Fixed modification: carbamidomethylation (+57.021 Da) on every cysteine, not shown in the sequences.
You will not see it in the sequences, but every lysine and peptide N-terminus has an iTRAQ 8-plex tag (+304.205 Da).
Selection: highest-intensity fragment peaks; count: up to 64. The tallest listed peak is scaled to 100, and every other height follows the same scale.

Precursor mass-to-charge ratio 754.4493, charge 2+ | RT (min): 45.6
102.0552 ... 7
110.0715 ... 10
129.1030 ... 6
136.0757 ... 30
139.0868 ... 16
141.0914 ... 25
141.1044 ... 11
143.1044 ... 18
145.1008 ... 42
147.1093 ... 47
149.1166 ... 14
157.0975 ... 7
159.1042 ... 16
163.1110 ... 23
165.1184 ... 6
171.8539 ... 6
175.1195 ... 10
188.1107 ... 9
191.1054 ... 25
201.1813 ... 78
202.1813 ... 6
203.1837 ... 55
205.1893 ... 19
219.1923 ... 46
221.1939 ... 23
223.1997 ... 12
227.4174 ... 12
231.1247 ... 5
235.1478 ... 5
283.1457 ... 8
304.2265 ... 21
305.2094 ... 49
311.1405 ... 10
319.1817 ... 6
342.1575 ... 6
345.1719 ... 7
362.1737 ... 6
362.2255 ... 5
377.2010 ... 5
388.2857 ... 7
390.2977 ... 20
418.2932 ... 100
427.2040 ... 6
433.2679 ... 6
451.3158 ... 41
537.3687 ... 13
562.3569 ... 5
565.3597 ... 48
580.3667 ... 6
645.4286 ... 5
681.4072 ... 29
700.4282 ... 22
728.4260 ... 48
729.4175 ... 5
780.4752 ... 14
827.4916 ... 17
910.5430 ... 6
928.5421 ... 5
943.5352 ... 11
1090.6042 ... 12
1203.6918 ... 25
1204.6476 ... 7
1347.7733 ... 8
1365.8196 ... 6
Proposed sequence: IFYVTEK
Confidence in the match: near certain, 99%
Mods: only the fixed ones
Calculated mass: 1506.8907 Da
Backbone bonds with an ion: 6 of 6
Residues whose order the peaks leave open: none
Interpreted peaks: 418.2932 b1, 305.2094 cleaved tag, 565.3597 b2, 728.4260 b3, 451.3158 y1, 136.0757 Y immonium, 681.4072 y3, 700.4282 a3, 390.2977 a1, 827.4916 b4, 780.4752 y4, 537.3687 a2, 1090.6042 y6, 943.5352 y5, 102.0552 E immonium, 928.5421 b5

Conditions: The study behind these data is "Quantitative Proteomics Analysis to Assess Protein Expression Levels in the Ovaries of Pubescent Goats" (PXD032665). The specimen is from Capra hircus. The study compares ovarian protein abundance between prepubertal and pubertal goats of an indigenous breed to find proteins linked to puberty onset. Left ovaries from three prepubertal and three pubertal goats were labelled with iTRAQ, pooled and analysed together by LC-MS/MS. Conditions of this sample: strain: Anhui white goat; material: ovary; itraq mix: prepubertal and pubertal ovaries. The digestion used trypsin. Instrument = Q Exactive HF.